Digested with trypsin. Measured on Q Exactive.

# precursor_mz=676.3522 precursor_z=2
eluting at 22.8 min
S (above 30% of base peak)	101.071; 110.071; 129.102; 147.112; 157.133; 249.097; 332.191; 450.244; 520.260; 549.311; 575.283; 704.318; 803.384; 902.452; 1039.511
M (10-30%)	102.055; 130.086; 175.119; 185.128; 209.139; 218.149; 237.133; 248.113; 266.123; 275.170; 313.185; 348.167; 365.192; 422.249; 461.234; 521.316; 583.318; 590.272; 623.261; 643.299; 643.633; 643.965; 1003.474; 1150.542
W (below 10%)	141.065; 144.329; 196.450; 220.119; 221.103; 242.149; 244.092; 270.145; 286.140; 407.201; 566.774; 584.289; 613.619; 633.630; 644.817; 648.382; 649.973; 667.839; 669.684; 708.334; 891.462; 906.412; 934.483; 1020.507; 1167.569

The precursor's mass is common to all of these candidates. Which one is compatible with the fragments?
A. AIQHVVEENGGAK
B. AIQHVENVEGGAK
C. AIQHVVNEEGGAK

Answer: C

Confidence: near certain, 99%
Peak assignments: {"101.071": "Imm-Q", "102.055": "Imm-E", "110.071": "Imm-H", "129.102": "y1-H2O", "130.086": "y1-NH3", "147.112": "y1", "157.133": "a2", "185.128": "b2", "209.139": "HV-CO internal", "218.149": "y2", "237.133": "HV internal", "242.149": "IQ internal", "244.092": "NE internal", "266.123": "QH internal", "275.170": "y3", "313.185": "b3", "332.191": "y4", "365.192": "QHV internal", "422.249": "a4", "450.244": "b4", "461.234": "y5", "520.260": "y10^2", "521.316": "a5", "549.311": "b5", "575.283": "y11-H2O^2", "584.289": "y11^2", "590.272": "y6", "648.382": "b6", "667.839": "precursor-NH3^2", "704.318": "y7", "803.384": "y8", "891.462": "b8", "902.452": "y9", "1003.474": "b9-NH3", "1020.507": "b9", "1039.511": "y10", "1150.542": "y11-NH3", "1167.569": "y11"}